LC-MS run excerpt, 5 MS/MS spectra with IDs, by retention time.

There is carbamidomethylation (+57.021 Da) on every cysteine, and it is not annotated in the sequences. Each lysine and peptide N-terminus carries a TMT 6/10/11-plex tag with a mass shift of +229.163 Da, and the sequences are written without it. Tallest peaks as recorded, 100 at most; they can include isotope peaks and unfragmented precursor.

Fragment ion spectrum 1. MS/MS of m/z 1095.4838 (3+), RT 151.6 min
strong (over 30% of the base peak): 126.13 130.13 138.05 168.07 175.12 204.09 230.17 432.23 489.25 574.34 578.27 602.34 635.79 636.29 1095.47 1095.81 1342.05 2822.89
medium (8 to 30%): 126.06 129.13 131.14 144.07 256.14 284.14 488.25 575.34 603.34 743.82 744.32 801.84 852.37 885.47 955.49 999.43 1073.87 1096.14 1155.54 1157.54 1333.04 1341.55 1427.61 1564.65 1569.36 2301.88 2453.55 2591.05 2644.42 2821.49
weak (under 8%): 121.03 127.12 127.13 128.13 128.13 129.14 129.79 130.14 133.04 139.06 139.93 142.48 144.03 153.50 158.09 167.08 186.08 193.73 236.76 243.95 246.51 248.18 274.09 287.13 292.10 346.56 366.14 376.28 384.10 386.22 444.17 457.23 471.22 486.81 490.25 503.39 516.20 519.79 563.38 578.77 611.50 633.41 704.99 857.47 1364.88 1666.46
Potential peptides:
  SDGLPWCSTTANYDTDDRFGFCPSER at M+1 [0.90]
Explained intensity: 62%
Cleavages seen: 11 of 25
Organism: Homo sapiens
Measured neutral mass: 3283.430 Da (M+1 peak)
Assigned peaks: 126.13 tag reporter; 127.12 tag reporter; 127.13 tag reporter; 128.13 tag reporter; 128.13 tag reporter; 129.13 tag reporter; 129.14 tag reporter; 130.13 tag reporter; 130.14 tag reporter; 131.14 tag reporter; 133.04 C(cam) immonium; 158.09 y1-NH3; 175.12 y1; 230.17 whole tag; 256.14 int PW-CO; 284.14 int PW; 287.13 y2-NH3; 432.23 b2; 444.17 int PWC; 471.22 y4-NH3; 488.25 y4; 489.25 b3; 490.25 b3 isotope; 574.34 a4; 575.34 a4 isotope; 578.27 y9++; 578.77 y9++ isotope; 602.34 b4; 603.34 b4 isotope; 635.79 y10++; 636.29 y10++ isotope; 743.82 y12++; 744.32 y12++ isotope; 852.37 y7; 857.47 a6; 885.47 b6; 999.43 y8; 1155.54 y9; 1333.04 y22-NH3++; 1341.55 y22++; 1342.05 y22++ isotope

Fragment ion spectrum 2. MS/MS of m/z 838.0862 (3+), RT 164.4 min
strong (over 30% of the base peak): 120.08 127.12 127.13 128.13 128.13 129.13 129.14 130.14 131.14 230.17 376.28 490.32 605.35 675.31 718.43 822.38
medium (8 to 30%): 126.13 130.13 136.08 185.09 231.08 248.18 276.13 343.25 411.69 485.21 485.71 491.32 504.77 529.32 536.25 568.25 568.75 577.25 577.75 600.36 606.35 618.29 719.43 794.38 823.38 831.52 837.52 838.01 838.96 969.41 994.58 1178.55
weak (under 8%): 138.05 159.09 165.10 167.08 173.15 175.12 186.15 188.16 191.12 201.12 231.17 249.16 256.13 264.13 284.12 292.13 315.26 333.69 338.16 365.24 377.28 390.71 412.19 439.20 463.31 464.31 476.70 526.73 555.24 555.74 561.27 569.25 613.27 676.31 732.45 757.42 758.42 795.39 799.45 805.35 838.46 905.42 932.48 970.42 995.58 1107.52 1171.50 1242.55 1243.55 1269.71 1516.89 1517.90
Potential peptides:
  GCNGGFM[Oxidation]TTAFQYIIDNK at M+1 [0.99]
Explained intensity: 71%
Cleavages seen: 13 of 17
Organism: Homo sapiens
Measured neutral mass: 2511.237 Da (M+1 peak)
Assigned peaks: 120.08 F immonium; 126.13 tag reporter; 127.12 tag reporter; 127.13 tag reporter; 128.13 tag reporter; 128.13 tag reporter; 129.13 tag reporter; 129.14 tag reporter; 130.13 tag reporter; 130.14 tag reporter; 131.14 tag reporter; 136.08 Y immonium; 230.17 whole tag; 231.17 whole tag isotope; 264.13 int QY-CO; 276.13 int FQ; 292.13 int QY; 376.28 y1; 377.28 y1 isotope; 439.20 int FQY; 490.32 y2; 491.32 y2 isotope; 561.27 b3; 605.35 y3; 606.35 y3 isotope; 618.29 b4; 675.31 b5; 676.31 b5 isotope; 718.43 y4; 719.43 y4 isotope; 794.38 a6; 795.39 a6 isotope; 805.35 b6-NH3; 822.38 b6; 823.38 b6 isotope; 831.52 y5; 905.42 b7-CH4SO; 969.41 b7; 970.42 b7 isotope; 994.58 y6; 995.58 y6 isotope; 1171.50 b9; 1178.55 b10-CH4SO; 1242.55 b10; 1243.55 b10 isotope; 1269.71 y8

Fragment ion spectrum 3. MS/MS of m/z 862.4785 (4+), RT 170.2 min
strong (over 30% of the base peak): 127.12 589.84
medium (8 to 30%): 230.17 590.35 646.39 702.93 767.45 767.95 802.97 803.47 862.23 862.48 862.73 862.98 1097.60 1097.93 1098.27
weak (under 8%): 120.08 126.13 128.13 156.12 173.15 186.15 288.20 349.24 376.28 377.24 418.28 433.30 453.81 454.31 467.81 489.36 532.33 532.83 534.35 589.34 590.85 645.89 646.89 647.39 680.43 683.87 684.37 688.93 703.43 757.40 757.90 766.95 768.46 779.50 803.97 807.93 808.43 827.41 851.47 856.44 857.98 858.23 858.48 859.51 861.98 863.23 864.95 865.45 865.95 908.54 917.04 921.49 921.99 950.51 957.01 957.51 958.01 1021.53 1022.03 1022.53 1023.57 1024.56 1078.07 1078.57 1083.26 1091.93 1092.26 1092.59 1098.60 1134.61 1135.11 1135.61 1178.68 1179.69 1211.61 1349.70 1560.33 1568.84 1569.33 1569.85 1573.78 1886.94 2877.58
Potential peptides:
  FTKVEDIIEAINTFPYRGGSTNTGK at M+1 [0.99]
Explained intensity: 79%
Cleavages seen: 17 of 24
Organism: Homo sapiens
Measured neutral mass: 3445.885 Da (M+1 peak)
Assigned peaks: 120.08 F immonium; 126.13 tag reporter; 127.12 tag reporter; 128.13 tag reporter; 230.17 whole tag; 349.24 a1; 376.28 y1; 377.24 b1; 418.28 b3++; 433.30 y2; 467.81 b4++; 532.33 b5++; 532.83 b5++ isotope; 534.35 y3; 589.84 b6++; 590.35 b6++ isotope; 590.85 b6++ 2nd isotope; 646.39 b7++; 646.89 b7++ isotope; 647.39 b7++ 2nd isotope; 683.87 y11++; 684.37 y11++ isotope; 702.93 b8++; 703.43 b8++ isotope; 757.40 y12++; 757.90 y12++ isotope; 767.45 b9++; 767.95 b9++ isotope; 768.46 b9++ 2nd isotope; 802.97 b10++; 803.47 b10++ isotope; 803.97 b10++ 2nd isotope; 807.93 y13++; 808.43 y13++ isotope; 856.44 y14-NH3++; 857.98 p-NH3++++; 858.23 p-NH3++++ isotope; 858.48 p-NH3++++ 2nd isotope; 859.51 b11++; 862.23 p++++; 862.48 p++++ isotope; 862.73 p++++ 2nd isotope; 862.98 p++++ 3rd isotope; 864.95 y14++; 865.45 y14++ isotope; 865.95 y14++ 2nd isotope; 921.49 y15++; 921.99 y15++ isotope; 950.51 y8; 957.01 y16++; 957.51 y16++ isotope; 958.01 y16++ 2nd isotope; 1021.53 y17++; 1022.03 y17++ isotope; 1022.53 y17++ 2nd isotope; 1078.07 y18++; 1078.57 y18++ isotope; 1134.61 y19++; 1135.11 y19++ isotope; 1135.61 y19++ 2nd isotope; 1178.68 b6; 1179.69 b6 isotope; 1349.70 y11-NH3

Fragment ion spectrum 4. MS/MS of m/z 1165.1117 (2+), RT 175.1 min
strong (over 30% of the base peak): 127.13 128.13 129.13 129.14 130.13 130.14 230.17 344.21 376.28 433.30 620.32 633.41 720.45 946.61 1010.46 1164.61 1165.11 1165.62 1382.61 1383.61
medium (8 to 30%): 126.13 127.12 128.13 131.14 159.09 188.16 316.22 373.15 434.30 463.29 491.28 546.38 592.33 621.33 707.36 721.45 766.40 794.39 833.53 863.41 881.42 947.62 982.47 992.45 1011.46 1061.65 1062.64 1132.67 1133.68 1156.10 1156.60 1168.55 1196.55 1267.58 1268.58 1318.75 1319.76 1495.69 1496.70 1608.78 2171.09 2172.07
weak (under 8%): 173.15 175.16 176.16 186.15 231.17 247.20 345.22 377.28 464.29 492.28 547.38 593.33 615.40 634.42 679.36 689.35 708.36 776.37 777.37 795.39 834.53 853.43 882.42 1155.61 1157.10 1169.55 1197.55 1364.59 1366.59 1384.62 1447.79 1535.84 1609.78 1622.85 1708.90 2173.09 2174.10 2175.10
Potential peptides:
  NFESSSEWADLISSLGK at M+1 [0.99]
Explained intensity: 96%
Cleavages seen: 16 of 16
Organism: Homo sapiens
Measured neutral mass: 2328.209 Da (M+1 peak)
Assigned peaks: 126.13 tag reporter; 127.12 tag reporter; 127.13 tag reporter; 128.13 tag reporter; 128.13 tag reporter; 129.13 tag reporter; 129.14 tag reporter; 130.13 tag reporter; 130.14 tag reporter; 131.14 tag reporter; 159.09 W immonium; 230.17 whole tag; 231.17 whole tag isotope; 316.22 a1; 344.21 b1; 345.22 b1 isotope; 373.15 int WAD; 376.28 y1; 377.28 y1 isotope; 433.30 y2; 434.30 y2 isotope; 463.29 a2; 464.29 a2 isotope; 491.28 b2; 492.28 b2 isotope; 546.38 y3; 547.38 y3 isotope; 592.33 a3; 593.33 a3 isotope; 615.40 y4-H2O; 620.32 b3; 621.33 b3 isotope; 633.41 y4; 634.42 y4 isotope; 679.36 a4; 689.35 b4-H2O; 707.36 b4; 708.36 b4 isotope; 720.45 y5; 721.45 y5 isotope; 766.40 a5; 776.37 b5-H2O; 777.37 b5-H2O isotope; 794.39 b5; 795.39 b5 isotope; 833.53 y6; 834.53 y6 isotope; 853.43 a6; 863.41 b6-H2O; 881.42 b6; 882.42 b6 isotope; 946.61 y7; 947.62 y7 isotope; 982.47 a7; 992.45 b7-H2O; 1010.46 b7; 1011.46 b7 isotope; 1061.65 y8; 1062.64 y8 isotope; 1132.67 y9; 1133.68 y9 isotope; 1155.61 p-H2O++; 1156.10 p-NH3++; 1156.60 p-NH3++ isotope; 1157.10 p-NH3++ 2nd isotope; 1164.61 p++; 1165.11 p++ isotope; 1165.62 p++ 2nd isotope; 1168.55 a8; 1169.55 a8 isotope; 1196.55 b8; 1197.55 b8 isotope; 1267.58 b9; 1268.58 b9 isotope; 1318.75 y10; 1319.76 y10 isotope; 1364.59 b10-H2O; 1382.61 b10; 1383.61 b10 isotope; 1384.62 b10 2nd isotope; 1447.79 y11; 1495.69 b11; 1496.70 b11 isotope; 1608.78 b12; 1609.78 b12 isotope; 1708.90 y14

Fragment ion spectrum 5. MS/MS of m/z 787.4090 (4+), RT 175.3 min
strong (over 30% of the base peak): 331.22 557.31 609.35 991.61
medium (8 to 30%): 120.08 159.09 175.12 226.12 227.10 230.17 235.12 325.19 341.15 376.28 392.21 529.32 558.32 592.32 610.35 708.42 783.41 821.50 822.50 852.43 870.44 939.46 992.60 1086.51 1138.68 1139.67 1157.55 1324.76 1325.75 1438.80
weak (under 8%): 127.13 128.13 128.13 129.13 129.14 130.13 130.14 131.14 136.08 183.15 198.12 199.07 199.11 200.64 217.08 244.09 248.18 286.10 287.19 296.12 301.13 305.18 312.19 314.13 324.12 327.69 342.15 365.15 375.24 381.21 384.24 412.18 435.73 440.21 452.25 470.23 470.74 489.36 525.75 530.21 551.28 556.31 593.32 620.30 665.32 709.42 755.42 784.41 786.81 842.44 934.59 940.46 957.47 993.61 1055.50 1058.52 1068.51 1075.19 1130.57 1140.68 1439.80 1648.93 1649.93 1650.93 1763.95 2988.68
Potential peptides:
  TPEPESSEAPQDPLNWFGILVPHSLR at M+1 [0.95]
Explained intensity: 88%
Cleavages seen: 19 of 25
Organism: Homo sapiens
Measured neutral mass: 3145.607 Da (M+1 peak)
Assigned peaks: 120.08 F immonium; 127.13 tag reporter; 128.13 tag reporter; 128.13 tag reporter; 129.13 tag reporter; 129.14 tag reporter; 130.13 tag reporter; 130.14 tag reporter; 131.14 tag reporter; 159.09 W immonium; 175.12 y1; 198.12 int PQ-CO; 199.07 int ES-H2O; 199.11 int PE-CO; 217.08 int ES; 226.12 int PQ; 227.10 int PE; 230.17 whole tag; 235.12 int PH; 244.09 int QD; 296.12 int PES-H2O; 301.13 int NW; 305.18 y5++; 314.13 int PES; 325.19 int PLN; 331.22 b1; 341.15 int PQD; 342.15 int PQD isotope; 375.24 y3; 412.18 int APQD; 440.21 int DPLN; 529.32 a3; 530.21 int PESSE; 551.28 int PQDPL; 557.31 b3; 558.32 b3 isotope; 592.32 y5-NH3; 593.32 y5-NH3 isotope; 609.35 y5; 610.35 y5 isotope; 665.32 int PQDPLN; 708.42 y6; 709.42 y6 isotope; 755.42 a5; 783.41 b5; 784.41 b5 isotope; 821.50 y7; 822.50 y7 isotope; 842.44 a6; 852.43 b6-H2O; 870.44 b6; 934.59 y8; 939.46 b7-H2O; 940.46 b7-H2O isotope; 957.47 b7; 991.61 y9; 992.60 y9 isotope; 993.61 y9 2nd isotope; 1058.52 a8; 1068.51 b8-H2O; 1086.51 b8; 1138.68 y10; 1139.67 y10 isotope; 1140.68 y10 2nd isotope; 1157.55 b9; 1324.76 y11; 1438.80 y12; 1439.80 y12 isotope; 1648.93 y14; 1649.93 y14 isotope; 1650.93 y14 2nd isotope; 1763.95 y15

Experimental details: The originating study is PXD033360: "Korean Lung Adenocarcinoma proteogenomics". The specimen is from Homo sapiens. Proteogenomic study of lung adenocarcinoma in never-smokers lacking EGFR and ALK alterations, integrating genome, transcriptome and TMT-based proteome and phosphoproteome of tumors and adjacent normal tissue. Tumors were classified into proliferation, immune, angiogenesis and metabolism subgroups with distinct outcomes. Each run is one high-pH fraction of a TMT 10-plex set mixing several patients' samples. The sample: material: lung tissue; clinical group: never-smoker lung adenocarcinoma without EGFR or ALK alteration; extract: tryptic peptides, high-pH reversed-phase fraction, global proteome; fraction: 6. Cleaved with trypsin. Note that the data were acquired on Q Exactive with HCD fragmentation.